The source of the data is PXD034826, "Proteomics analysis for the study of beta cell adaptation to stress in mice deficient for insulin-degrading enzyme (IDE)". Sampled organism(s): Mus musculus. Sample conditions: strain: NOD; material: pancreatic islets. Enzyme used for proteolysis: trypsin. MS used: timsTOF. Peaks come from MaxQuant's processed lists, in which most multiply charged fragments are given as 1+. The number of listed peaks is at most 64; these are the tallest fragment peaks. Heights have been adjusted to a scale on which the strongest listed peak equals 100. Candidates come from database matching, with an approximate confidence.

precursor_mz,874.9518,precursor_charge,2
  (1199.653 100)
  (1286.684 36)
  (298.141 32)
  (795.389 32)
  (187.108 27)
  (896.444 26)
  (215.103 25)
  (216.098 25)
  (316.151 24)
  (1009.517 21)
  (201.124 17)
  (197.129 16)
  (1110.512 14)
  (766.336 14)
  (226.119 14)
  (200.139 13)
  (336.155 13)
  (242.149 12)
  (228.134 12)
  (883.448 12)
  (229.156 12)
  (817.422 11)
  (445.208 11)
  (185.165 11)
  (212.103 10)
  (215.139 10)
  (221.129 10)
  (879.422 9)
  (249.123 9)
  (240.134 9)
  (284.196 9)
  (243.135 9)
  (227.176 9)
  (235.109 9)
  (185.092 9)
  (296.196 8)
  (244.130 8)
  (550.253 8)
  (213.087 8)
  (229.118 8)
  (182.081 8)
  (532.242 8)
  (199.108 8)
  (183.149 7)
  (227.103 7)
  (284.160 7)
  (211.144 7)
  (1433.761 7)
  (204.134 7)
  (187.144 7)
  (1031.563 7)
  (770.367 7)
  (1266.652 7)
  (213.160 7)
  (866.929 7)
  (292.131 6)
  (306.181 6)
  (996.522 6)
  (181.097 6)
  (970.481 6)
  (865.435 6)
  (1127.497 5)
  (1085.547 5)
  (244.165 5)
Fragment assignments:
* 187.108 = a_2
* 204.134 = y_1
* 215.103 = b_2
* 298.141 = b_3-18
* 316.151 = b_3
* 336.155 = internal-TFS
* 445.208 = b_4-18
* 532.242 = b_5-18
* 550.253 = b_5
* 1031.563 = y_8
* 1199.653 = y_10
* 1286.684 = y_11
* 1433.761 = y_12
Possible peptides: {"DVTFSPATIEEELIK(+57.02)": "35%"}